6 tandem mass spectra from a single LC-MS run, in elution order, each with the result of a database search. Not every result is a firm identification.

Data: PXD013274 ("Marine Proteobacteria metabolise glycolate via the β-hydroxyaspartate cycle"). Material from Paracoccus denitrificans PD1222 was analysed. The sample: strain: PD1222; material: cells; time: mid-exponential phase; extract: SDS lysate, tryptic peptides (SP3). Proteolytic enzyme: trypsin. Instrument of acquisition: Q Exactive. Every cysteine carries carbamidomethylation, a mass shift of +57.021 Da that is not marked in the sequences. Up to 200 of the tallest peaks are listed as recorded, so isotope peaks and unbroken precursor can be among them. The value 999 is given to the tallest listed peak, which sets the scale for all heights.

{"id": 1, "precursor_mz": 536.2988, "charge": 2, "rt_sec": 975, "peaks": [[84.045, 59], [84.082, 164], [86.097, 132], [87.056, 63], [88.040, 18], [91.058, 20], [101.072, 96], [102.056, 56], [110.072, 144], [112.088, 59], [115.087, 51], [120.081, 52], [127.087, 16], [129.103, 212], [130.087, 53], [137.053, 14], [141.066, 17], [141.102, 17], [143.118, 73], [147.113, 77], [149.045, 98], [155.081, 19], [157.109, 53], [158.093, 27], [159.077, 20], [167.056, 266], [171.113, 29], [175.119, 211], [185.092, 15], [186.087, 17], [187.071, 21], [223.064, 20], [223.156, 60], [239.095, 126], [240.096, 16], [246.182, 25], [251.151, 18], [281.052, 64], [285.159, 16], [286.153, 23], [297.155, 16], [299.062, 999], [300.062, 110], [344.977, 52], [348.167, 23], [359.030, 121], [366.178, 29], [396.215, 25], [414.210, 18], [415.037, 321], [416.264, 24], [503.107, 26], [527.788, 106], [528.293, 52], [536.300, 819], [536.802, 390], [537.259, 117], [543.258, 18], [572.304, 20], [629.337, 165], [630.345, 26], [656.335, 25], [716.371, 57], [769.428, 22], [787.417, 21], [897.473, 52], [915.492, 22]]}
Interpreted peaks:
* 175.119 = y1 +R
* 416.264 = y3 +LQ
* 787.417 = y6 +EEI
* 915.492 = y7 +Q
* 414.210 = b3 +RQE
* 543.258 = b4 +E
* 656.335 = b5 +I
* 769.428 = b6 +L
* 897.473 = b7 +Q
* 157.109 = y1-H2O
* 158.093 = y1-NH3
* 286.153 = y2-NH3
* 527.788 = prec-NH3(2+)
* 536.300 = prec(2+)
* 84.045 = E-H2O immonium
* 86.097 = L/I immonium
* 101.072 = Q immonium
* 102.056 = E immonium
* 112.088 = R-NH3 immonium
* 528.293 = prec-NH3(2+) M+1
* 536.802 = prec(2+) M+1
First choice: RQEEILQR
Confidence: very likely
Intensity explained: 37% | From protein: Transcriptional regulator, LacI family (Pden_5078, A1BC94) | Organism: Paracoccus denitrificans

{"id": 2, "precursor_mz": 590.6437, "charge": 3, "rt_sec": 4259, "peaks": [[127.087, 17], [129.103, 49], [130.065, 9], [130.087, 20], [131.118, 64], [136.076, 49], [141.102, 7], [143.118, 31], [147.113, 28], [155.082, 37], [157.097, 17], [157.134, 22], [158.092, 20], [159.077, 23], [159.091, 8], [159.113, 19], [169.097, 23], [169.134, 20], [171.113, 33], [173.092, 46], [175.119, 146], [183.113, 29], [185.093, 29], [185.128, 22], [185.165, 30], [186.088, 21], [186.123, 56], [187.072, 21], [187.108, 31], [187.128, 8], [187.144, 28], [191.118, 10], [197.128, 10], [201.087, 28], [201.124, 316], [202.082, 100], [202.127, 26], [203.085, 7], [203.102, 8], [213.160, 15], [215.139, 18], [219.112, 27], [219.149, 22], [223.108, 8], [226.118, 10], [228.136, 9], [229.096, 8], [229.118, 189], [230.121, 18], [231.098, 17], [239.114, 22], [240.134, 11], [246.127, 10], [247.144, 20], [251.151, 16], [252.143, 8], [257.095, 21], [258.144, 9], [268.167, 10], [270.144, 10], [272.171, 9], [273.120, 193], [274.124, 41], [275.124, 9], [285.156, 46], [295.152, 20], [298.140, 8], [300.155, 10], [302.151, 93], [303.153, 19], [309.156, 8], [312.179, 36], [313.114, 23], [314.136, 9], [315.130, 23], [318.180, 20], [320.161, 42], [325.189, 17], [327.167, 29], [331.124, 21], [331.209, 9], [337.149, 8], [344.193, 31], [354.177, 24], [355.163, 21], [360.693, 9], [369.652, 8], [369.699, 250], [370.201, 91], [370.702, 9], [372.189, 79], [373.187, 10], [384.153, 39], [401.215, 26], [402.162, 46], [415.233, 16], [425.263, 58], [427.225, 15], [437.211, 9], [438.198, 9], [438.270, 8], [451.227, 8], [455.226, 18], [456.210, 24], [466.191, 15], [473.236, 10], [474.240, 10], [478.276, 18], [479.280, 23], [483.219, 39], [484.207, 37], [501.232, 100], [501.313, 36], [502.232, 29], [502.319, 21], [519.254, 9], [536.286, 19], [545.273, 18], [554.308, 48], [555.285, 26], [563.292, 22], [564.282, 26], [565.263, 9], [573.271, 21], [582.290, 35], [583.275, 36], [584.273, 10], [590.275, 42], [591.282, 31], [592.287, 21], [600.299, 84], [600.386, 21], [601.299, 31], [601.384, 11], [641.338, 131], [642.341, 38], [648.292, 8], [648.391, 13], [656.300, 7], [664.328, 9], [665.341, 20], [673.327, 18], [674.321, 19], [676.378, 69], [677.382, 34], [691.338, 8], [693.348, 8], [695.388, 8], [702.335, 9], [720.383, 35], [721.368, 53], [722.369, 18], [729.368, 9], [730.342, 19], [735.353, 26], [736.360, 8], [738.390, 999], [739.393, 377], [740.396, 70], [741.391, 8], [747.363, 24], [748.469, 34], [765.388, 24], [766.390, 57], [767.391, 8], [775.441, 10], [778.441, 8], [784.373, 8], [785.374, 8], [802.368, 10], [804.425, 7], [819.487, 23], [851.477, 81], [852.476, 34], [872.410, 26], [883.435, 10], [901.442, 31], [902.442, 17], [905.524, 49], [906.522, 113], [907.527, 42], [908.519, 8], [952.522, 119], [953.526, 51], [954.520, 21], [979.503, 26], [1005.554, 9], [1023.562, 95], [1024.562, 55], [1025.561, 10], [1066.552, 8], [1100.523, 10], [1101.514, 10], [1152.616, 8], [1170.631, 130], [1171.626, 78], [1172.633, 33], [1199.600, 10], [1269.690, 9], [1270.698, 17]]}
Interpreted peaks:
* 175.119 = y1 +R
* 312.179 = y2 +H
* 425.263 = y3 +L
* 554.308 = y4 +E
* 641.338 = y5 +S
* 738.390 = y6 +P
* 369.699 = y6(2+)
* 851.477 = y7 +I
* 952.522 = y8 +T
* 1023.562 = y9 +A
* 1170.631 = y10 +F
* 1269.690 = y11 +V
* 229.118 = b2 +VE
* 501.232 = b5 +SNA
* 600.299 = b6 +V
* 747.363 = b7 +F
* 158.092 = y1-NH3
* 295.152 = y2-NH3
* 720.383 = y6-H2O
* 721.368 = y6-NH3
* 360.693 = y6-H2O(2+)
* 1005.554 = y9-H2O
* 1152.616 = y10-H2O
* 298.140 = b3-H2O
* 483.219 = b5-H2O
* 484.207 = b5-NH3
* 582.290 = b6-H2O
* 583.275 = b6-NH3
* 730.342 = b7-NH3
* 901.442 = b9-H2O
* 1199.600 = b12-NH3
* 201.124 = a2
* 473.236 = a5
* 143.118 = int AV-CO
* 155.082 = int AT-H2O
* 157.097 = int PS-CO
* 171.113 = int AV
* 173.092 = int AT
* 185.093 = int PS
* 186.088 = int NA
* 187.144 = int TI-CO
* 191.118 = int FA-CO
* 197.128 = int TI-H2O
* 202.082 = int SN
* 215.139 = int TI
* 219.112 = int FA
* 219.149 = int VF-CO
* 247.144 = int VF
* 251.151 = int LH
* 273.120 = int SNA
* 285.156 = int NAV
* 302.151 = int FAT-H2O
* 313.114 = int ESN-H2O
* 314.136 = int PSE
* 318.180 = int AVF
* 320.161 = int FAT
* 331.124 = int ESN
* 372.189 = int SNAV
* 402.162 = int ESNA
* 564.282 = int PSELH
* 202.127 = a2 M+1
* 203.085 = int SN M+1
* 230.121 = b2 M+1
* 274.124 = int SNA M+1
* 303.153 = int FAT-H2O M+1
* 370.201 = y6(2+) M+1
* 370.702 = y6(2+) M+2
* 502.232 = b5 M+1
* 584.273 = b6-NH3 M+1
* 601.299 = b6 M+1
* 642.341 = y5 M+1
* 722.369 = y6-NH3 M+1
* 739.393 = y6 M+1
* 740.396 = y6 M+2
* 852.476 = y7 M+1
* 902.442 = b9-H2O M+1
* 953.526 = y8 M+1
* 1024.562 = y9 M+1
* 1025.561 = y9 M+2
* 1171.626 = y10 M+1
* 1172.633 = y10 M+2
First choice: VESNAVFATIPSELHR
Confidence: near certain
Intensity explained: 69% | From protein: L-threonine aldolase (Pden_3664, A1B887) | Organism: Paracoccus denitrificans
Apparently also in the isolation window: THPLGGLVQASVVDIHAEATSEK [z=4] - y1 147.113, b2 239.114, b6 563.292, b7 676.378, y7 735.353, y8 872.410, y10 1100.523

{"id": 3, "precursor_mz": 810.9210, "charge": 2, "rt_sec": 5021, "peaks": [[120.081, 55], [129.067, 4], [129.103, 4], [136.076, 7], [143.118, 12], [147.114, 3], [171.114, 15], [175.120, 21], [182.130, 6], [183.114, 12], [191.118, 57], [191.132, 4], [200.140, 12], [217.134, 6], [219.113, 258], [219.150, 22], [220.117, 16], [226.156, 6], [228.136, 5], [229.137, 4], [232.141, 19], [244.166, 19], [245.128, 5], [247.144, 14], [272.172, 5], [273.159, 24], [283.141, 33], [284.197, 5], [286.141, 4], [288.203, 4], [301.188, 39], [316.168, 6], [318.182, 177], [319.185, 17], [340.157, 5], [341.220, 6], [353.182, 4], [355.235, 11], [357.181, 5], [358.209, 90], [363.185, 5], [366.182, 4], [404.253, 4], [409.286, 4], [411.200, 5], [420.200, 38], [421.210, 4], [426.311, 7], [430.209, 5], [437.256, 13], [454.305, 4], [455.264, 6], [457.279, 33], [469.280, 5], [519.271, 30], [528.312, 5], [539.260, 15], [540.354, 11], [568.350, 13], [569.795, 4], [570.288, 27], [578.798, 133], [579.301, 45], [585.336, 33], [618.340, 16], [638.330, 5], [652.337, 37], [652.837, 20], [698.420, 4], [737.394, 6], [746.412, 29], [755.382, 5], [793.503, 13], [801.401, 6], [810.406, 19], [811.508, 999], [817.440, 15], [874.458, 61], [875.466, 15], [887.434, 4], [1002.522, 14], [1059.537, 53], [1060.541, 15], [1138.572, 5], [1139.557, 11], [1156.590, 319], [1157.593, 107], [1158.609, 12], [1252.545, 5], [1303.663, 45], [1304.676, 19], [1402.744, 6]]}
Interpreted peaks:
* 175.120 = y1 +R
* 232.141 = y2 +G
* 363.185 = y3 +M
* 420.200 = y4 +G
* 519.271 = y5 +V
* 618.340 = y6 +V
* 817.440 = y8 +AQ
* 874.458 = y9 +G
* 1002.522 = y10 +Q
* 1059.537 = y11 +G
* 1156.590 = y12 +P
* 578.798 = y12(2+)
* 1303.663 = y13 +F
* 652.337 = y13(2+)
* 219.113 = b2 +AF
* 318.182 = b3 +V
* 1139.557 = y12-NH3
* 570.288 = y12-NH3(2+)
* 191.118 = a2
* 129.067 = int GA
* 200.140 = int QV-CO
* 217.134 = int FP-CO
* 219.150 = int FV-CO
* 228.136 = int QV
* 245.128 = int FP
* 247.144 = int FV
* 283.141 = int PGQ
* 411.200 = int PGQGA
* 430.209 = int FPGQ
* 539.260 = int PGQGAQ
* 120.081 = F immonium
* 220.117 = b2 M+1
* 319.185 = b3 M+1
* 579.301 = y12(2+) M+1
* 652.837 = y13(2+) M+1
* 875.466 = y9 M+1
* 1060.541 = y11 M+1
* 1157.593 = y12 M+1
* 1304.676 = y13 M+1
First choice: AFVFPGQGAQVVGMGR
Confidence: near certain
Intensity explained: 53% | From protein: Malonyl CoA-acyl carrier protein transacylase (Pden_1770, A1B2X3) | Organism: Paracoccus denitrificans

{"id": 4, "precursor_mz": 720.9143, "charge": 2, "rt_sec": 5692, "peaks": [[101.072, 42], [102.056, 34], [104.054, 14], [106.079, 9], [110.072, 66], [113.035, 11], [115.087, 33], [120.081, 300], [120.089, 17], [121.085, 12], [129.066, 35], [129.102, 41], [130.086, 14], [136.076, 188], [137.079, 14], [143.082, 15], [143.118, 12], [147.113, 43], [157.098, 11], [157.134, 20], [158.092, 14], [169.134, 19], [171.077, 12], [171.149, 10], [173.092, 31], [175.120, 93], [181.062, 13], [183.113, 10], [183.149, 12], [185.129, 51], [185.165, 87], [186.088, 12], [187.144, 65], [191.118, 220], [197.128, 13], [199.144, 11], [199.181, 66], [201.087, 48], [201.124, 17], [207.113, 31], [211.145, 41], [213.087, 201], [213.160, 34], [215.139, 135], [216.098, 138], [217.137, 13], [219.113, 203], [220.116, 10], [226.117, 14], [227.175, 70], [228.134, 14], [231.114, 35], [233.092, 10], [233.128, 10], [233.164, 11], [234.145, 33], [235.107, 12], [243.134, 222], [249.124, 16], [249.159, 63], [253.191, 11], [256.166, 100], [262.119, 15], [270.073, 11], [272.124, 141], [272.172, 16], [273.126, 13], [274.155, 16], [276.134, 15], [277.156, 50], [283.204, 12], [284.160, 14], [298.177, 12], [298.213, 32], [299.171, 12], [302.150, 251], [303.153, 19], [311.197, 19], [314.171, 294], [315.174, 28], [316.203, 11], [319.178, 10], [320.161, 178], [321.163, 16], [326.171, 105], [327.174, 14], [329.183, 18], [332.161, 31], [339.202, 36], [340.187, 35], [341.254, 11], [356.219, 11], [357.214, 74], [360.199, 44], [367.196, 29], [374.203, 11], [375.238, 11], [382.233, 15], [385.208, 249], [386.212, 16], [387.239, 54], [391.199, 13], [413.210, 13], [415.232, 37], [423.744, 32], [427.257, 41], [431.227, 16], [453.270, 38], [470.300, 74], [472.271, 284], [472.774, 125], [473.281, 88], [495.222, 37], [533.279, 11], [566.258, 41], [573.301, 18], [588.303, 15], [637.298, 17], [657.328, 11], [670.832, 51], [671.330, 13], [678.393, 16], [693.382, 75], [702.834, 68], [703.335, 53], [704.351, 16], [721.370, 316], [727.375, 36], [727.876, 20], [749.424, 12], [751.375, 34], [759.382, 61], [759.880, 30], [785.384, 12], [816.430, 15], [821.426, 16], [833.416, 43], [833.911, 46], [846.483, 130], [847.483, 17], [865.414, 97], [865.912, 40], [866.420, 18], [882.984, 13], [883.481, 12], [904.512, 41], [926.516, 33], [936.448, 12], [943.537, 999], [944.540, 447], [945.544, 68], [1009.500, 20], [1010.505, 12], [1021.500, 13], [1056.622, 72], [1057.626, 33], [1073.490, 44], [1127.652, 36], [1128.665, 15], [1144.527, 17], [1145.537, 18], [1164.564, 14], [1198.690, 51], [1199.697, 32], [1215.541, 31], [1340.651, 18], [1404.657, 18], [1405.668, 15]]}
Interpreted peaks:
* 175.120 = y1 +R
* 678.393 = y6
* 749.424 = y7 +A
* 846.483 = y8 +P
* 423.744 = y8(2+)
* 943.537 = y9 +P
* 472.271 = y9(2+)
* 1056.622 = y10 +L
* 1127.652 = y11 +A
* 1198.690 = y12 +A
* 243.134 = b2 +LE
* 314.171 = b3 +A
* 385.208 = b4 +A
* 158.092 = y1-NH3
* 415.232 = y8-NH3(2+)
* 926.516 = y9-NH3
* 367.196 = b4-H2O
* 215.139 = a2
* 357.214 = a4
* 115.087 = int AA-CO
* 143.082 = int AA
* 157.134 = int AL-CO
* 173.092 = int EA-CO
* 183.149 = int LP-CO
* 185.129 = int AL
* 191.118 = int AF-CO
* 201.087 = int EA
* 211.145 = int LP
* 219.113 = int AF
* 231.114 = int FT-H2O
* 249.124 = int FT
* 256.166 = int AAL
* 272.124 = int EAA
* 302.150 = int AFT-H2O
* 320.161 = int AFT
* 102.056 = E immonium
* 120.081 = F immonium
* 121.085 = F immonium M+1
* 220.116 = int AF M+1
* 273.126 = int EAA M+1
* 303.153 = int AFT-H2O M+1
* 315.174 = b3 M+1
* 321.163 = int AFT M+1
* 386.212 = b4 M+1
* 472.774 = y9(2+) M+1
* 847.483 = y8 M+1
* 944.540 = y9 M+1
* 945.544 = y9 M+2
* 1057.626 = y10 M+1
* 1199.697 = y12 M+1
First choice: LEAALPPAFTLAAR
Confidence: near certain
Intensity explained: 58% | From protein: OmpA/MotB domain protein (Pden_0626, A1AZP4) | Organism: Paracoccus denitrificans

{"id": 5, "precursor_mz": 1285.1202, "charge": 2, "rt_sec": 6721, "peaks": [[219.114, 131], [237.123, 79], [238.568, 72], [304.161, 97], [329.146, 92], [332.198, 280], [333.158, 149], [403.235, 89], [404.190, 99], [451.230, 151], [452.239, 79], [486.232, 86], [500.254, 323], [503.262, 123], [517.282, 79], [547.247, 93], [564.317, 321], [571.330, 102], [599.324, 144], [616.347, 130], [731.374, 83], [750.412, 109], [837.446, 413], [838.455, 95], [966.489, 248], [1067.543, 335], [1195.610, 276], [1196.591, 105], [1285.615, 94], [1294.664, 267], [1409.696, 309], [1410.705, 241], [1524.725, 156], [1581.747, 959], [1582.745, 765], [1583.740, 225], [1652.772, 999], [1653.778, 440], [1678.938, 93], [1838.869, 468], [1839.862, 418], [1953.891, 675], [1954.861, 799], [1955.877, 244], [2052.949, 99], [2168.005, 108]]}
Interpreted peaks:
* 304.161 = y2 +ER
* 451.230 = y3 +F
* 564.317 = y4 +L
* 750.412 = y6 +SV
* 837.446 = y7 +S
* 966.489 = y8 +E
* 1067.543 = y9 +T
* 1195.610 = y10 +Q
* 1294.664 = y11 +V
* 1409.696 = y12 +D
* 1524.725 = y13 +D
* 1581.747 = y14 +G
* 1652.772 = y15 +A
* 1838.869 = y16 +W
* 1953.891 = y17 +D
* 2052.949 = y18 +V
* 332.198 = b3 +IAF
* 403.235 = b4 +A
* 517.282 = b5 +N
* 616.347 = b6 +V
* 731.374 = b7 +D
* 500.254 = b5-NH3
* 599.324 = b6-NH3
* 219.114 = int AF
* 329.146 = int NVD
* 333.158 = int FAN
* 838.455 = y7 M+1
* 1410.705 = y12 M+1
* 1582.745 = y14 M+1
* 1583.740 = y14 M+2
* 1653.778 = y15 M+1
* 1839.862 = y16 M+1
First choice: IAFANVDWAGDDVQTESSVLFER
Confidence: near certain
Intensity explained: 81%

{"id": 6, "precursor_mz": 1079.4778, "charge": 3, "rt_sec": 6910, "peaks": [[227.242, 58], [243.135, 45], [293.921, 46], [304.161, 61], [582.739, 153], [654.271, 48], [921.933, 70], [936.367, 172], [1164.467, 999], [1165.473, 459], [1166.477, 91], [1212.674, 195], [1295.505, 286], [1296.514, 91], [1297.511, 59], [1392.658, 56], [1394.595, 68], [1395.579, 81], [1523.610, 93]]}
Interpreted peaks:
* 304.161 = y2 +ER
* 936.367 = y8
* 1164.467 = y10 +PM
* 582.739 = y10(2+)
* 1295.505 = y11 +M
* 1394.595 = y12 +V
* 1523.610 = y13 +E
* 921.933 = b16(2+)
* 243.135 = int IE
* 1165.473 = y10 M+1
* 1166.477 = y10 M+2
* 1296.514 = y11 M+1
* 1297.511 = y11 M+2
First choice: LVGWCADQGHDLTFIEVMPMGEMGEEER
Confidence: toss-up